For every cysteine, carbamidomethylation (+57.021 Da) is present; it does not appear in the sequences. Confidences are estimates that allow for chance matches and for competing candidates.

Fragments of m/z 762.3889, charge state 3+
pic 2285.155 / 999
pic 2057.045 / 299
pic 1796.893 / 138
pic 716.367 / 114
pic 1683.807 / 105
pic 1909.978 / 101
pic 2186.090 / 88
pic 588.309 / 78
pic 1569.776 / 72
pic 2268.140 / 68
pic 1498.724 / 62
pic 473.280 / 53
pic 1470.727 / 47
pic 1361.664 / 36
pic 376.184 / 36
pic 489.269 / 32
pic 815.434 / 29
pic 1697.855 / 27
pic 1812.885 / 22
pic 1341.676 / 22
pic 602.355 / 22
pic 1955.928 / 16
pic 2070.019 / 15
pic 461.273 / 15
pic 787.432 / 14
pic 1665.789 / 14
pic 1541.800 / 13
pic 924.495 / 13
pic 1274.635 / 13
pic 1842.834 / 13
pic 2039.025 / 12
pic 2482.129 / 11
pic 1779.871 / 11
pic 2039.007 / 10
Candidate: VEFLLNAHSSKDEVQN[+0.9840]AVQR, probability 0.95
PTMs: deamidation on N16
Chemical formula: C98H157N29O34
Precursor error: +0.0 ppm
Intensity explained: 95%
Cleavages seen: 13 of 19
Source protein: Collagen alpha-3(VI) chain (COL6A3, P12111)
Protein's organism: Homo sapiens
Residues the ladder does not order: N6-A7, S10-D12, A17-R20
Fragment matches:
- 473.280: y_4
- 588.309: y_5 +N[+0.9840]
- 716.367: y_6 +Q
- 815.434: y_7 +V
- 1274.635: y_11
- 1361.664: y_12 +S
- 1498.724: y_13 +H
- 1683.807: y_15 +NA
- 1796.893: y_16 +L
- 1909.978: y_17 +L
- 2057.045: y_18 +F
- 2186.090: y_19 +E
- 376.184: b_3 +VEF
- 489.269: b_4 +L
- 602.355: b_5 +L
- 787.432: b_7 +NA
- 924.495: b_8 +H
- 1341.676: b_12
- 1470.727: b_13 +E
- 1569.776: b_14 +V
- 1697.855: b_15 +Q
- 1812.885: b_16 +N[+0.9840]
- 1665.789: y_15-H2O
- 1779.871: y_16-NH3
- 2039.025: y_18-H2O
- 461.273: a_4
- 1541.800: a_14
- 2285.155: prec

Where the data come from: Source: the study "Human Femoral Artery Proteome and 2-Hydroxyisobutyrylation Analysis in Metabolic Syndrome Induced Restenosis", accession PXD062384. Sample: Homo sapiens. Enzyme used for proteolysis: trypsin. The data come from timsTOF Pro. Charge deconvolution was applied to those fragments whose charge was readable.